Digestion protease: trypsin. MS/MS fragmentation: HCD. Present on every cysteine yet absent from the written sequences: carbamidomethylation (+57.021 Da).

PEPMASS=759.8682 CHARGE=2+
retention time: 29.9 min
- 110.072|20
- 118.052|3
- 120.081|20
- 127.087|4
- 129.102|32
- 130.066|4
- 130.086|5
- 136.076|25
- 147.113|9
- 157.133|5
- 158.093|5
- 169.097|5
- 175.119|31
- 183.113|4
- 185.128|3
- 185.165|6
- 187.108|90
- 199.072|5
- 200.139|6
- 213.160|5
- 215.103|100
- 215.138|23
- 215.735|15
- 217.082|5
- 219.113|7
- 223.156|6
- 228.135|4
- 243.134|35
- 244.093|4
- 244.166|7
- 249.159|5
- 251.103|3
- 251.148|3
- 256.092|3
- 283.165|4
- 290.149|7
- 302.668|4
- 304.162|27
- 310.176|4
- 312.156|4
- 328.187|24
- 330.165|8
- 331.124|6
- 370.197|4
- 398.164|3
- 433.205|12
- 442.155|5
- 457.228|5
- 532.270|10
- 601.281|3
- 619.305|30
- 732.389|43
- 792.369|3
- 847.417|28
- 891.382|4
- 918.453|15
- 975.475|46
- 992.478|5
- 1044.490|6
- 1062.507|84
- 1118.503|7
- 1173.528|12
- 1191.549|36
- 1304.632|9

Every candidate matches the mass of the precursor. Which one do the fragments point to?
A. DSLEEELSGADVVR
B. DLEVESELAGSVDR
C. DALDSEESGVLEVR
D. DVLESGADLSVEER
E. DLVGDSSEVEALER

Pick D, DVLESGADLSVEER.

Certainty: high
Fragment annotation: 215.103: b2, 187.108: a2, 1062.507: y10, 975.475: y9, 732.389: y6, 1191.549: y11, 243.134: LE internal, 175.119: y1, 619.305: y5, 847.417: y7, 304.162: y2, 328.187: b3, 215.138: LE-CO internal, 918.453: y8, 1173.528: y11-H2O, 433.205: y3, 532.270: y4, 1304.632: y12, 330.165: LES internal, 331.124: SGAD internal, 185.165: VL-CO internal, 1044.490: y10-H2O, 158.093: y1-NH3, 457.228: b4, 213.160: VL internal, 217.082: ES internal, 199.072: ES-H2O internal, 244.093: GAD internal, 312.156: LES-H2O internal, 310.176: b3-H2O, 601.281: b6